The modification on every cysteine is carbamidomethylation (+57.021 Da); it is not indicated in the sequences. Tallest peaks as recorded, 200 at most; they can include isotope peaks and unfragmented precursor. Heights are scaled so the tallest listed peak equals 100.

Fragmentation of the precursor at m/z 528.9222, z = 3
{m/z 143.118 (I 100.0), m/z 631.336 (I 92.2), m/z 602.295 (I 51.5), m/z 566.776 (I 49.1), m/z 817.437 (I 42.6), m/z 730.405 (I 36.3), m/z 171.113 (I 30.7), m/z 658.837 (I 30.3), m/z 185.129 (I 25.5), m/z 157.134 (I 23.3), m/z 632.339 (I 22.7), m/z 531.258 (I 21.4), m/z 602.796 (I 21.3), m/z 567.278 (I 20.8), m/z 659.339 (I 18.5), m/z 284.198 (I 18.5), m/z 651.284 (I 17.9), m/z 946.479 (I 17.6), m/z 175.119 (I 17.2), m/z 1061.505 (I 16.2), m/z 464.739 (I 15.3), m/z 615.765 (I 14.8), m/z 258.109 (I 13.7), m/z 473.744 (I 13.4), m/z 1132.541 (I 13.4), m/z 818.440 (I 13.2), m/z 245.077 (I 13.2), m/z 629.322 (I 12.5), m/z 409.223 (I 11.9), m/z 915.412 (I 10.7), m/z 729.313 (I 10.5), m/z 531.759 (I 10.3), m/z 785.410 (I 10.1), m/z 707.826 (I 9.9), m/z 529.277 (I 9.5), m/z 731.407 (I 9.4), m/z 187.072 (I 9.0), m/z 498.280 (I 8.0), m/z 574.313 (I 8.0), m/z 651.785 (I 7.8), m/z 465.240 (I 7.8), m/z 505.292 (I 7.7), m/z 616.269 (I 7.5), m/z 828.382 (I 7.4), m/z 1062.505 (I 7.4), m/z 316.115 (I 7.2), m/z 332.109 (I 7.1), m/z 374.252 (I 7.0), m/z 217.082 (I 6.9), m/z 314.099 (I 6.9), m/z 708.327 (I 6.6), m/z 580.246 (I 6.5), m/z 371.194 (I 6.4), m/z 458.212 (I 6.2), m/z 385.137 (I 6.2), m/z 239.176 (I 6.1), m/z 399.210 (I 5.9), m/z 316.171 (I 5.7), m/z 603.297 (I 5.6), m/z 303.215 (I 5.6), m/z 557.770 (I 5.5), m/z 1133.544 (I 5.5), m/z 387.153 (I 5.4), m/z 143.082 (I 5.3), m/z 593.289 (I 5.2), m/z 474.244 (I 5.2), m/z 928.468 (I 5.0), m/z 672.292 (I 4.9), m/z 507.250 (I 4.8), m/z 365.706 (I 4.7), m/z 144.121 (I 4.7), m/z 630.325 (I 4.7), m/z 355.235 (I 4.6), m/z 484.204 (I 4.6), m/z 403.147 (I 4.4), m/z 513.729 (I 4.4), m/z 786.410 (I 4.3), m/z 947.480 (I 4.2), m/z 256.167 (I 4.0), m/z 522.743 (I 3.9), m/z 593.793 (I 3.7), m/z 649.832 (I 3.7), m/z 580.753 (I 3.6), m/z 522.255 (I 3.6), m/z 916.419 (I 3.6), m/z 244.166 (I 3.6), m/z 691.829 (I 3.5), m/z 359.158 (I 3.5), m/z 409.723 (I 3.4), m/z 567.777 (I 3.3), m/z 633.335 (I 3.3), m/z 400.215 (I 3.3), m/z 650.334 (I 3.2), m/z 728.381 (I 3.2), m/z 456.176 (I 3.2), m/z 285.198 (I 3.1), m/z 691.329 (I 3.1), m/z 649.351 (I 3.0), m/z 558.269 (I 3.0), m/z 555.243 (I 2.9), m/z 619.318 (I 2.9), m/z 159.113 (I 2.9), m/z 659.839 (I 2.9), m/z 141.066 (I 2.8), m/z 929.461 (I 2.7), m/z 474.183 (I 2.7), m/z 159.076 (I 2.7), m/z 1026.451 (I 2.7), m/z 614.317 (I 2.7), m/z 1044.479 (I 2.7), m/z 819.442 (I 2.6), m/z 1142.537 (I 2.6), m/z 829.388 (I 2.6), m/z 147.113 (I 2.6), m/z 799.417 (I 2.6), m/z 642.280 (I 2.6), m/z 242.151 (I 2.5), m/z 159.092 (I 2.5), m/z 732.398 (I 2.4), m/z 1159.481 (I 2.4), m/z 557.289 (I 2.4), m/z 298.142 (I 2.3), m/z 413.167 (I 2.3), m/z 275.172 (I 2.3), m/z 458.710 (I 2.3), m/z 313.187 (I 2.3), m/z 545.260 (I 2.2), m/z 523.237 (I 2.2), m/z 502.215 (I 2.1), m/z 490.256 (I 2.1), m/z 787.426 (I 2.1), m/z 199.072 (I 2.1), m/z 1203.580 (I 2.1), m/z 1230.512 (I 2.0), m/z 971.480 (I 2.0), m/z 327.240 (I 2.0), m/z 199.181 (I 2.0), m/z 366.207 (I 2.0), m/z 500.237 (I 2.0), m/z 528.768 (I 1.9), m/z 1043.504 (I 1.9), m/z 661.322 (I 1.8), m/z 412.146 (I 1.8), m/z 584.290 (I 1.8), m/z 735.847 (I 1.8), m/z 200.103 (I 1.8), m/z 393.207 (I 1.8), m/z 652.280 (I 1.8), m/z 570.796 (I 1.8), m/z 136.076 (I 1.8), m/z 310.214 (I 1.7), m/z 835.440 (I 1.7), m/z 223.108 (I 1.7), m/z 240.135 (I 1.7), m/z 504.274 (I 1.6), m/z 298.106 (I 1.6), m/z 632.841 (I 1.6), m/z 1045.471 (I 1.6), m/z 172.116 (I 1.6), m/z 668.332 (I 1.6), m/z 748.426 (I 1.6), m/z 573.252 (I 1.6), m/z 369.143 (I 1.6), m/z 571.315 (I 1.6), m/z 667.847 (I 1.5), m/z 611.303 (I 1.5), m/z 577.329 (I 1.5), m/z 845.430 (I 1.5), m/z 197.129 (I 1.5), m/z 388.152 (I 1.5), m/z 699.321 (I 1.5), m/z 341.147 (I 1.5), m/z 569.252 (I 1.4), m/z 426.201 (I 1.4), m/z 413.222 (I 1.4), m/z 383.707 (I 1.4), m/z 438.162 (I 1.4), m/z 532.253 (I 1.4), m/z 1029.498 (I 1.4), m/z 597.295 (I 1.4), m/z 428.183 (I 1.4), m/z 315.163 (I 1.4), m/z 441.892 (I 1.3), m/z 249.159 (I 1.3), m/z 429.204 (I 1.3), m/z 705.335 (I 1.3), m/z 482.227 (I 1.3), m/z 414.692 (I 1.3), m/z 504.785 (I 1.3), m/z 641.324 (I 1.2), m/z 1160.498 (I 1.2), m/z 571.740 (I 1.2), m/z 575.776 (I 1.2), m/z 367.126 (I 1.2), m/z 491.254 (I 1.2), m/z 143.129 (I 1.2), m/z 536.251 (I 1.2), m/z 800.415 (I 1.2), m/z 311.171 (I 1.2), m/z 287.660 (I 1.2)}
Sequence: GILAADESVGS(+79.97)MAKR - firm, 99%
PTMs: phosphorylation on S11; Molecular formula: C62H110N19O25PS; Explained intensity: 74%; Stretches of unproven order: G1-I2, D6-E7
Ions assigned:
internal-AA: 143.082
a2: 143.118
a2 iso1: 144.121
internal-AD-CO: 159.076
b2: 171.113
b2 iso1: 172.116
y1: 175.119
internal-AD: 187.072
internal-ES-H2O: 199.072
internal-ES: 217.082
internal-DE: 245.077
internal-LAA: 256.167
internal-AAD: 258.109
b3: 284.198
b3 iso1: 285.198
y5-H3PO4++: 287.660
internal-ADE-H2O: 298.106
y2: 303.215
internal-DES-H2O: 314.099
internal-ADE: 316.115
y6-H3PO4++: 316.171
a4: 327.240
internal-DES: 332.109
b4: 355.235
y7-H3PO4++: 365.706
y7-H3PO4++ iso1: 366.207
internal-LAAD: 371.194
y3: 374.252
internal-AADE: 387.153
internal-AADE iso1: 388.152
internal-ADES: 403.147
y8-H3PO4++: 409.223
y8-H3PO4++ iso1: 409.723
y7++: 414.692
y8++: 458.212
y8++ iso1: 458.710
y9-H3PO4++: 473.744
y9-H3PO4++ iso1: 474.244
y4: 505.292
y9-H2O++: 513.729
y10-H3PO4++: 531.258
y10-H3PO4++ iso1: 531.759
y11-H3PO4++: 566.776
y11-H3PO4++ iso1: 567.278
y11-H3PO4++ iso2: 567.777
y5-H3PO4: 574.313
y10++: 580.246
y10++ iso1: 580.753
y12-H3PO4++: 602.295
y12-H3PO4++ iso1: 602.796
y12-H3PO4++ iso2: 603.297
y11++: 615.765
y11++ iso1: 616.269
y6-H3PO4: 631.336
y6-H3PO4 iso1: 632.339
y12-H2O++: 642.280
y12++: 651.284
y12++ iso1: 651.785
y13-H3PO4++: 658.837
y13-H3PO4++ iso1: 659.339
y13-H3PO4++ iso2: 659.839
y5: 672.292
y13++: 707.826
y13++ iso1: 708.327
y6: 729.313
y7-H3PO4: 730.405
y7-H3PO4 iso1: 731.407
y8-H3PO4: 817.437
y8-H3PO4 iso1: 818.440
y8-H3PO4 iso2: 819.442
y7: 828.382
y7 iso1: 829.388
y8: 915.412
y8 iso1: 916.419
y9-H3PO4: 946.479
y9-H3PO4 iso1: 947.480
y9-H2O: 1026.451
y10-H3PO4: 1061.505
y10-H3PO4 iso1: 1062.505
y11-H3PO4: 1132.541
y11-H3PO4 iso1: 1133.544
y10: 1159.481
y12-H3PO4: 1203.580
y11: 1230.512
Looks chimeric with: LAQENGWGVMVSHR [z=3] - b2 185.129, b3 313.187, y3 399.210, y4 498.280, y5 629.322, y7 785.410

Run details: Taxonomy: Mus musculus. Experimental condition: strain: C57; material: sensorimotor cortex homogenate; treatment: monomeric alpha-synuclein (control); time: 3 months post-injection; extract: phosphopeptide enrichment (PolyMAC). Peptides were generated by digestion with trypsin. Fragmentation: HCD; instrument: Orbitrap Fusion Lumos.